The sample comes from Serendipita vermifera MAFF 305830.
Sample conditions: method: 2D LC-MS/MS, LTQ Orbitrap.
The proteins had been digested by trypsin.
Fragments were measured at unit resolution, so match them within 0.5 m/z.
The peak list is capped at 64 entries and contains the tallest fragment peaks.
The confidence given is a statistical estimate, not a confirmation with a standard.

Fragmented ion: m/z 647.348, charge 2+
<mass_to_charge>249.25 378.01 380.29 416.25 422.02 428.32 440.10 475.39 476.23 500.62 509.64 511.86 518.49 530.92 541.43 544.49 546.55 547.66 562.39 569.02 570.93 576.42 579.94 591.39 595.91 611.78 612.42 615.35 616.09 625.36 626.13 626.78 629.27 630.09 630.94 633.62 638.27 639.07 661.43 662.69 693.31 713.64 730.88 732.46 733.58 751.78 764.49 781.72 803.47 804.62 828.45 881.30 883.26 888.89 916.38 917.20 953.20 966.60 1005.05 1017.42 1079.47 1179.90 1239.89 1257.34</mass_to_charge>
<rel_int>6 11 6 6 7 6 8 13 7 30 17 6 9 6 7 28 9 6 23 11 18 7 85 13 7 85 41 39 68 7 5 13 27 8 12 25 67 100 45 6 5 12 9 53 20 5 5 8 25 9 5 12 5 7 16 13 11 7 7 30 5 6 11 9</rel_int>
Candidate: YLTLAAN(+0.98)ANSVR - 0.60; alternatively YLTLAANAN(+0.98)SVR - 0.35
The peaks do not settle the modification site.
Peaks accounted for under the best match: [(249.25, "a2"), (475.39, "y4"), (509.64, "y10²⁺"), (544.49, "b5-H2O"), (546.55, "y5"), (562.39, "b5"), (615.35, "b6-H2O"), (638.27, "p-H2O²⁺"), (661.43, "y6"), (732.46, "y7"), (733.58, "y7 isotope"), (803.47, "y8"), (804.62, "y8 isotope")]